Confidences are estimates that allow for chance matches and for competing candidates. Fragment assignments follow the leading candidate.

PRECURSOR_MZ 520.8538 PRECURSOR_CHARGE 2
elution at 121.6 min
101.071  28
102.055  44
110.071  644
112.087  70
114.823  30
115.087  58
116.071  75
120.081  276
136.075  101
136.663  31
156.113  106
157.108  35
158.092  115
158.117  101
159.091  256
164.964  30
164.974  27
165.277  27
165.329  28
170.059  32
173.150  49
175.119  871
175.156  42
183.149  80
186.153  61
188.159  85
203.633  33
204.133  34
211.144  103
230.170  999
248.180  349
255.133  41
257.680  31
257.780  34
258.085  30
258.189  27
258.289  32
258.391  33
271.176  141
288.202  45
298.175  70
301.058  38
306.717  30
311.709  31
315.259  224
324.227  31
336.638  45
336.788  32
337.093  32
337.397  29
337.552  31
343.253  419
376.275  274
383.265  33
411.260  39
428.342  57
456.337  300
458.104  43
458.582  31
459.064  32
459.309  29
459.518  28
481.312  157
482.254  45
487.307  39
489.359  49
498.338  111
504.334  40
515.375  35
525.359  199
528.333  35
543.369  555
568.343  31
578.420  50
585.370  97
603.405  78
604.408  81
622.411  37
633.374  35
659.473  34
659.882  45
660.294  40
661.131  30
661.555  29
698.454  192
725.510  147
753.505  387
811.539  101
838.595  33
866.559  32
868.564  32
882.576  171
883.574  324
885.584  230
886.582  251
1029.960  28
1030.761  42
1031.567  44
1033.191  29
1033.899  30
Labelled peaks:
175.119,y1
288.202,y2
498.338,y4
585.370,y5
698.454,y6
343.253,b1
456.337,b2
543.369,b3
753.505,b5
157.108,y1-18
158.092,y1-17
271.176,y2-17
481.312,y4-17
568.343,y5-17
525.359,b3-18
622.411,b4-18
315.259,a1
428.342,a2
515.375,a3
725.510,a5
298.175,internal LSP
324.227,internal PLI
411.260,internal LSPL
112.087,R-17 immonium
230.170,tag ion
Suggested sequence: (+229.16)-LLSPLIR, 90%
Modifications: a TMT 6/10/11-plex tag on the N-terminus
Molecular formula: C46[13C]4H90N11[15N]O11
Precursor mass error: -2.5 ppm
Matched intensity: 49%
Bonds covered: 5 of 6
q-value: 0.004
Organism: Mus musculus
Measured neutral mass: 1039.693 Da
Residues whose order the peaks leave open: P4-L5

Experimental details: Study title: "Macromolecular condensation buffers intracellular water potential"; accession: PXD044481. Sample: Mus musculus. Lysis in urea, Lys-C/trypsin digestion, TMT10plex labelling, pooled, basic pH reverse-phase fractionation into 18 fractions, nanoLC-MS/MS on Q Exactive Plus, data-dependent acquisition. Sample details: material: primary lung fibroblasts; tmt channels: control, hypoosmotic, hyperosmotic, low temperature, high temperature (duplicates) mixed in one run. Cleaved with trypsin. Method used for fragmentation: HCD.